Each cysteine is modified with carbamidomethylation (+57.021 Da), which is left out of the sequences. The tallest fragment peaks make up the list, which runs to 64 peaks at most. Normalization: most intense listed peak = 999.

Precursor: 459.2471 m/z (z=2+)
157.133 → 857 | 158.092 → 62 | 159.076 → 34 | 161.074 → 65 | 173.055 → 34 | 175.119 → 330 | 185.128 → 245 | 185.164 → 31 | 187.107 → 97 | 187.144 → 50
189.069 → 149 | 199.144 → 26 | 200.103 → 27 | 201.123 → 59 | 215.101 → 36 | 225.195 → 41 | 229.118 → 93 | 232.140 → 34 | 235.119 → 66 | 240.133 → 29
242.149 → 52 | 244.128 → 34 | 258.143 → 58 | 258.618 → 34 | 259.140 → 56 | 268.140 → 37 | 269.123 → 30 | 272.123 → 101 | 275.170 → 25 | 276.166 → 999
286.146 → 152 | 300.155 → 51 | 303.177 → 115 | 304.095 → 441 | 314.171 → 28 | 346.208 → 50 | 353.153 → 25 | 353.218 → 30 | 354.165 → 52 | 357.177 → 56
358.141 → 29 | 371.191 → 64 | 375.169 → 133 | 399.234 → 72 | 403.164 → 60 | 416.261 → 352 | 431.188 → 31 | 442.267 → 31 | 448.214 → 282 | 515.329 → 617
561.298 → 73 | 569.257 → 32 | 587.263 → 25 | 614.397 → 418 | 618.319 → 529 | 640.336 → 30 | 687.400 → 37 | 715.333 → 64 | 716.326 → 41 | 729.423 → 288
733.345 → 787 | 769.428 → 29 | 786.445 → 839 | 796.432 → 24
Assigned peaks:
* 175.12 = y1 +R
* 303.18 = y2 +Q
* 416.26 = y3 +I
* 515.33 = y4 +V
* 614.40 = y5 +V
* 729.42 = y6 +D
* 786.45 = y7 +G
* 189.07 = b2 +MG
* 304.10 = b3 +D
* 403.16 = b4 +V
* 158.09 = y1-NH3
* 399.23 = y3-NH3
* 161.07 = a2
* 375.17 = a4
* 173.06 = GD internal
* 187.11 = DV-CO internal
* 199.14 = VV internal
* 215.10 = DV internal
* 242.15 = IQ internal
* 272.12 = GDV internal
* 314.17 = DVV internal
* 371.19 = GDVV internal
Likeliest peptide: MGDVVIQR (99%)
Modified residues: none
Calculated monoisotopic mass: 916.4800 Da
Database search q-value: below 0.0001
From protein: Oxidoreductase, zinc-binding dehydrogenase family (SPOA0430, Q5LKF1)
Protein's organism: Ruegeria pomeroyi
Residues whose order the peaks leave open: none
Probable second peptide in the scan: ALDGLGDTR (2+, m/z 459.24): b2 185.13, y2 276.17, b3 300.16, b4 357.18, y4 448.21, y5 561.30, y6 618.32, y7 733.35

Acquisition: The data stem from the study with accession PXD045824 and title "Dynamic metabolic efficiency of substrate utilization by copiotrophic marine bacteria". The study covers Alteromonas macleodii and Ruegeria pomeroyi DSS-3. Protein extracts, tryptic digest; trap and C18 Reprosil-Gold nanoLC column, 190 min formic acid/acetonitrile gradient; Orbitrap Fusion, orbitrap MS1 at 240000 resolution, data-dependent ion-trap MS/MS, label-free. The sample: strain: DSS-3; material: cells; medium: acetate. Cleavage enzyme: trypsin. Source instrument: Orbitrap Fusion.